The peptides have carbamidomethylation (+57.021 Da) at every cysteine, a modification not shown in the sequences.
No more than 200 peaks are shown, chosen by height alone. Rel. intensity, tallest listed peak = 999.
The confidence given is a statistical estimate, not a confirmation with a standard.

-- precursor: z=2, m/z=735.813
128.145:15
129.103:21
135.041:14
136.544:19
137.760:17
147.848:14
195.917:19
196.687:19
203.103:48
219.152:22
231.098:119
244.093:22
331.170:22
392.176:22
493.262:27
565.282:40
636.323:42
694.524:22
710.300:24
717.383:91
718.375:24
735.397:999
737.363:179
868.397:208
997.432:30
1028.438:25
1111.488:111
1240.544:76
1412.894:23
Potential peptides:
- TEENEMTASMTAR (very strong)
Modified residues: none | Formula: C56H95N17O25S2 | Calculated mass: 1469.6126 Da | Share of listed intensity explained: 30% | Backbone bonds with an ion: 6 of 12 | Source protein: Uncharacterized abhydrolase domain-containing protein DDB_G0269086-like (LOC113499605, A0A7E5W617) | Location: 487-499 | Neutral mass: 1469.611 Da | Order not shown by the fragments: T1-E2, M6-T7, S9-R13
Peaks accounted for: 203.103 = a(2), 231.098 = b(2), 244.093 = internal-EN, 565.282 = y(5), 636.323 = y(6), 868.397 = y(8), 997.432 = y(9), 1111.488 = y(10), 1240.544 = y(11)

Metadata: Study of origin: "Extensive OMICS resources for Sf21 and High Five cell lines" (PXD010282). The study covers Spodoptera frugiperda and Trichoplusia ni. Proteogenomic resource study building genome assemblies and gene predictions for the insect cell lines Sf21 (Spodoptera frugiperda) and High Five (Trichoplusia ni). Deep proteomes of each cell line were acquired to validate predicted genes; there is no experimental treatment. Recorded for this sample: strain: High Five; material: cells; extract: tryptic peptides, high pH reversed-phase prefractionated; method: MaxQuant Andromeda peak list, HCD FTMS. The protein sample was treated with trypsin for digestion. Fragment peaks have been charge-reduced to 1+ wherever their charge could be determined.